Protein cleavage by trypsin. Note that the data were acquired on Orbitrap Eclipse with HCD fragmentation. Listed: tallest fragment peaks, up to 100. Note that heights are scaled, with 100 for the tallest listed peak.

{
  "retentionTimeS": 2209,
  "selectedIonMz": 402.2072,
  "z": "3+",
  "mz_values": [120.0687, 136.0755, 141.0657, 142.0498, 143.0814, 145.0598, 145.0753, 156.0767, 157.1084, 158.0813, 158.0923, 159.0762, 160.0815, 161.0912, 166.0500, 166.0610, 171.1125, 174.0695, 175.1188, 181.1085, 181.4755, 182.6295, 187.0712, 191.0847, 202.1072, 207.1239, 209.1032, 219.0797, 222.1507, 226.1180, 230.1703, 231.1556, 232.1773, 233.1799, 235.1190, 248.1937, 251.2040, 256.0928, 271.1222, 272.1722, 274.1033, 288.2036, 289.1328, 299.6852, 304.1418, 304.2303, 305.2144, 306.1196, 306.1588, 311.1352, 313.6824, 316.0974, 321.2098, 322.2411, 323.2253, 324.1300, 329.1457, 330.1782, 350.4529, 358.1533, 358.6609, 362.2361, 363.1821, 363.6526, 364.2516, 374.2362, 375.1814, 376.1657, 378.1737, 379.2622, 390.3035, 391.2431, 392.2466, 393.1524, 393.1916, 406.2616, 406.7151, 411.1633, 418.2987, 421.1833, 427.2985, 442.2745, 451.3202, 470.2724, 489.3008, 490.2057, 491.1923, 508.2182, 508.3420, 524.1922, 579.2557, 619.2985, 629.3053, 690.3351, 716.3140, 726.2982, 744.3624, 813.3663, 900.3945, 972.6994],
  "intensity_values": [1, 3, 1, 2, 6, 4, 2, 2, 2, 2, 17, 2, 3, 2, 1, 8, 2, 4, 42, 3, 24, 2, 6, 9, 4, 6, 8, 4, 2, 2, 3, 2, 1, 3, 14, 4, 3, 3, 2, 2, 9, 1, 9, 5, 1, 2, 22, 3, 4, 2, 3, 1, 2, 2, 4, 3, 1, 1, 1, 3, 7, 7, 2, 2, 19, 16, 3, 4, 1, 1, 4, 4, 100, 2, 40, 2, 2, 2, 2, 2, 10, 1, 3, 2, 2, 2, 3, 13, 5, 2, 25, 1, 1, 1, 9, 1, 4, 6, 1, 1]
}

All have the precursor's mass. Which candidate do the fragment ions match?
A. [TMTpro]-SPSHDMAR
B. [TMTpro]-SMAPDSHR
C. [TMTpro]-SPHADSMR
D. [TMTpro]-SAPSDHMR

C, that is, [TMTpro]-SPHADSMR. Matches among the b and y ions: 6 for A, 3 for B, 12 for C and 4 for D.

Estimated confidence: confident
Assigned peaks: 157.1084 [y1-H2O], 158.0923 [y1-NH3], 159.0762 [int AD-CO], 175.1188 [y1], 181.1085 [int HA-CO], 187.0712 [int AD], 191.0847 [int SM-CO], 207.1239 [int PH-CO], 209.1032 [int HA], 219.0797 [int SM], 235.1190 [int PH], 256.0928 [int ADS-H2O], 274.1033 [int ADS], 289.1328 [y2-NH3], 305.2144 [tag ion], 306.1588 [y2], 313.6824 [b3^2], 324.1300 [int HAD], 358.6609 [y6^2], 364.2516 [a1], 375.1814 [y3-H2O], 376.1657 [y3-NH3], 392.2466 [b1], 393.1916 [y3], 406.7151 [b5^2], 411.1633 [int HADS], 421.1833 [int PHAD], 489.3008 [b2], 490.2057 [y4-H2O], 491.1923 [y4-NH3], 508.2182 [y4], 579.2557 [y5], 716.3140 [y6], 813.3663 [y7]